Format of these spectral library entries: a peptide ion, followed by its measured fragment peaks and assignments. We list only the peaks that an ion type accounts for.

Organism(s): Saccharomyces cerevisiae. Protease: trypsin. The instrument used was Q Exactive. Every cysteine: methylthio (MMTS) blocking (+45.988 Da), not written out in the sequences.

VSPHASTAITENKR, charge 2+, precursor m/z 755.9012
110.071	8.3 immonium H;
175.119	23.4 y1;
207.123	16.8 int(PH-CO);
209.103	15.6 int(HA);
235.118	71.3 int(PH);
306.155	7.1 int(PHA);
322.151	5.9 int(SPH);
417.254	5.9 y3;
421.220	16.4 b4;
464.260	4.5 a5;
492.255	17.5 b5;
614.326	31.8 y11++;
647.346	20.3 y5;
653.843	15.0 y12-H2O++;
662.852	83.5 y12++;
706.365	6.1 y13++;
746.894	7.9 precursor-H2O++;
747.400	12.0 precursor-H2O++ 13C;
760.425	14.8 y6;
831.462	23.9 y7;
932.509	17.1 y8;
1019.549	79.2 y9;
1090.584	100.0 y10;
1227.645	24.4 y11
Reliability: 99%

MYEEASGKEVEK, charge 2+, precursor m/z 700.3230
104.052	25.8 immonium M;
129.102	46.2 y1-H2O;
130.085	9.0 y1-NH3;
136.075	22.9 immonium Y;
147.113	40.3 y1;
201.085	7.3 int(EA);
229.117	15.1 int(EV);
258.143	10.4 y2-H2O;
259.091	6.6 int(EE);
265.116	5.1 int(YE-CO);
267.116	100.0 a2;
276.153	20.1 y2;
293.111	7.7 int(YE);
295.111	40.3 b2;
424.152	16.6 b3;
504.265	7.9 y4;
632.356	5.4 y5;
689.375	10.2 y6;
776.411	34.4 y7;
847.451	34.1 y8;
976.485	30.6 y9;
1087.507	9.4 y10-H2O;
1105.535	47.0 y10;
1268.581	6.8 y11
Reliability: 99%

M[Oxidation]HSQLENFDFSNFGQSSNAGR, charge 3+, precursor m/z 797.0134
175.119	8.2 y1;
232.139	9.5 y2;
235.107	10.0 int(FS);
262.118	9.1 int(NF);
263.102	12.1 int(FD);
285.101	11.6 b2;
500.191	8.6 b4;
504.252	22.8 y5;
591.284	48.1 y6;
613.272	17.0 b5;
719.341	13.4 y7;
742.320	19.6 b6;
759.330	11.6 y8-NH3;
776.363	100.0 y8;
856.361	19.9 b7;
923.429	29.6 y9;
1003.426	12.9 b8;
1020.450	10.0 y10-NH3;
1054.450	8.3 b9-CH4SO;
1107.473	15.6 y11-NH3;
1118.453	27.4 b9;
1124.505	25.8 y11;
1265.524	10.0 b10;
1271.581	8.0 y12
Reliability: 99%

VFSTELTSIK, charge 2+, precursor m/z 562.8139
84.045	10.9 immonium E-H2O;
84.081	32.9 immonium K-NH3;
86.097	87.7 immonium L/I;
102.055	5.9 immonium E;
120.081	100.0 immonium F;
129.102	43.9 y1-H2O;
130.086	12.5 y1-NH3;
147.112	19.6 y1;
173.127	3.1 int(SI-CO);
183.113	4.7 int(SI-H2O);
201.123	9.4 int(SI);
219.149	71.9 a2;
242.186	3.6 y2-H2O;
247.144	15.9 b2;
260.197	5.4 y2;
300.120	3.0 int(STE-H2O);
318.130	3.0 int(STE);
347.228	5.2 y3;
431.210	3.7 int(STEL);
448.273	11.0 y4;
690.404	5.5 y6;
791.442	11.6 y7;
878.481	67.7 y8;
1025.547	14.2 y9
Reliability: 99%